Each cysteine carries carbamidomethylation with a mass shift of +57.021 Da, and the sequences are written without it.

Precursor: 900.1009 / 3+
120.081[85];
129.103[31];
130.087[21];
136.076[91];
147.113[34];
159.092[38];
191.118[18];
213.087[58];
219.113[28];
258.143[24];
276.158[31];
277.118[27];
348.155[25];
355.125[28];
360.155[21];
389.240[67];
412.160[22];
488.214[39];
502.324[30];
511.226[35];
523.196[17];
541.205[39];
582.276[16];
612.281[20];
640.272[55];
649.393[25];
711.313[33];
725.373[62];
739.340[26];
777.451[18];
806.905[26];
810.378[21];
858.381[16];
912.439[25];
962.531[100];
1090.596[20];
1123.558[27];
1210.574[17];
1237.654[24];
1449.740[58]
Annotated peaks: {"120.081": "immonium F", "129.103": "y1-18", "130.087": "y1-17", "136.076": "immonium Y", "147.113": "y1", "159.092": "immonium W", "191.118": "AF-28 internal", "213.087": "PD internal", "219.113": "AF internal", "258.143": "y2-18", "276.158": "y2", "277.118": "FE internal", "348.155": "AFE internal", "355.125": "EN(-nh3)GA internal", "360.155": "PDF internal", "389.240": "y3", "412.160": "N(-nh3)GAW internal", "488.214": "PDFQ internal", "502.324": "y4", "612.281": "a6", "640.272": "b6", "649.393": "y5", "725.373": "y12^2", "739.340": "b7", "777.451": "y6", "806.905": "y13^2", "810.378": "b8", "962.531": "y8", "1090.596": "y9", "1237.654": "y10", "1449.740": "y12"}
Leading candidate: VEN(-nh3)GAWVAFEYPDFQGQQFILEK (moderate, 65%)

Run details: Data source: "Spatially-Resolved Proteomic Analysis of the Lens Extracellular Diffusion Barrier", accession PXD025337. The analysed material came from Bos taurus. The sample: material: lens cortex (laser capture microdissected). Protease for the digest: trypsin. Fragmentation by HCD; spectra measured on Q Exactive Plus.